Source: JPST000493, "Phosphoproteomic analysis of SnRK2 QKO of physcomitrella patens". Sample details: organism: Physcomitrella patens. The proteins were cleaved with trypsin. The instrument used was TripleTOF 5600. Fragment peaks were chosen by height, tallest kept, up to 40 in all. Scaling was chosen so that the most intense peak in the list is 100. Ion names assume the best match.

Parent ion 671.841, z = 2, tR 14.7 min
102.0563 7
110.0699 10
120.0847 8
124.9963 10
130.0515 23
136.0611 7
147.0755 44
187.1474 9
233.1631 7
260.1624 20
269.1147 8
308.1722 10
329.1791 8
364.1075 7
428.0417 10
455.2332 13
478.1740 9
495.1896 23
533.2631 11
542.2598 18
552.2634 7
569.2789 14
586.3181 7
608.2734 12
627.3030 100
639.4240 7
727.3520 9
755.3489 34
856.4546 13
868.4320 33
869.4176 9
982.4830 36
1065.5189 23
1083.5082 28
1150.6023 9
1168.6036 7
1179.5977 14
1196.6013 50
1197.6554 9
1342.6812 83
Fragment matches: 147.0755 y1 | 260.1624 y2 | 455.2332 b4 | 569.2789 b5 | 755.3489 b7 | 868.4320 b8 | 982.4830 b9 | 1083.5082 b10 | 542.2598 b10++ | 1196.6013 b11 | 130.0515 y1-NH3 | 552.2634 b5-NH3 | 1065.5189 b10-H2O | 533.2631 b10-H2O++ | 1179.5977 b11-NH3 | 233.1631 a2 | 727.3520 a7 | 1168.6036 a11 | 308.1722 int(LGH) | 329.1791 int(INT) | 110.0699 immonium H
Ranking:
1) FLGHNGEINTLQ (0.99)
Mods: none
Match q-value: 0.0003
Precursor neutral mass: 1341.667 Da
Peptide ends: one end was not made by the enzyme